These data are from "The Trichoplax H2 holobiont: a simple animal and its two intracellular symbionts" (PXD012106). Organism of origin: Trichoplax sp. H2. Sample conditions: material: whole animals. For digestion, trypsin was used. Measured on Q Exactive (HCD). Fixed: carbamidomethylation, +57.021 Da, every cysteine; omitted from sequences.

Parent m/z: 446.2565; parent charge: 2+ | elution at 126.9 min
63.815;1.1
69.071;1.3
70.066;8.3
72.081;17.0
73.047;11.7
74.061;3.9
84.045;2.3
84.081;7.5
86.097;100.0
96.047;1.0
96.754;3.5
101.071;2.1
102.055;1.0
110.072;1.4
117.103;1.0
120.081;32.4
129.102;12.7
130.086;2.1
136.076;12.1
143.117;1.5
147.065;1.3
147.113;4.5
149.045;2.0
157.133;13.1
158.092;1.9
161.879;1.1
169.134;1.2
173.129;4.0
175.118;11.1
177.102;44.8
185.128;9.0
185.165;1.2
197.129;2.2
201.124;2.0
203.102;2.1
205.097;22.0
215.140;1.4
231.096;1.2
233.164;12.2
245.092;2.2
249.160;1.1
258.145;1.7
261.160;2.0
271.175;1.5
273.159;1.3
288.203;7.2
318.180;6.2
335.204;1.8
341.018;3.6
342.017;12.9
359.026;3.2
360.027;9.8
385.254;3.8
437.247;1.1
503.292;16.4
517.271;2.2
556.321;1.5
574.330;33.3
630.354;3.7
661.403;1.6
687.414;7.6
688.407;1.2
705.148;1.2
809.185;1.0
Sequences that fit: {"GFLASQLR": "98%"}
Modifications: none
Chemical formula: C40H66N12O11
Monoisotopic mass: 890.4974 Da
Intensity explained: 67%
Protein: Stereocilin LRR domain-containing protein (TRIADDRAFT_63672, B3RPN8)
Position in protein: 779-786
Measured neutral mass: 890.498 Da
Residues whose order the peaks leave open: G1-F2, S5-Q6
Explained peaks: 84.045 imm. Q-NH3, 86.097 imm. L/I, 101.071 imm. Q, 120.081 imm. F, 157.133 internal LA-CO, 158.092 y1-NH3, 175.118 y1, 177.102 a2, 185.128 internal LA, 205.097 b2, 233.164 internal FL-CO, 261.160 internal FL, 271.175 y2-NH3, 288.203 y2, 318.180 b3, 335.204 y6-H2O(2+), 437.247 p-H2O(2+), 503.292 y4, 556.321 y5-H2O, 574.330 y5, 687.414 y6